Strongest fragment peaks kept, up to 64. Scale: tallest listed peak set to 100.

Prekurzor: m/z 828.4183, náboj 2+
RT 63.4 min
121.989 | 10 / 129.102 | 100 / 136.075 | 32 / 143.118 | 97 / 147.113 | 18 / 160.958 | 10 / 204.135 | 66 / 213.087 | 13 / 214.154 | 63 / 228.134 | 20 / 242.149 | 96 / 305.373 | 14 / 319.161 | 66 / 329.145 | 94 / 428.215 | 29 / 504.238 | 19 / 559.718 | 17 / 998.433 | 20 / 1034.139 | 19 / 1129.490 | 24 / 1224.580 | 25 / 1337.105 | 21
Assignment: (+57.02)-IAIC(+57.02)HAC(+57.02)DLLIDGK, 30%
Measured neutral mass: 1654.822 Da
Explained peaks: 129.102 -> y1-H2O | 143.118 -> a1 | 147.113 -> y1 | 204.135 -> y2 | 214.154 -> a2 | 242.149 -> b2 | 319.161 -> y3 | 1224.580 -> b10

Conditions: Experimental condition: organism: Helicobacter pylori. The protease used was trypsin.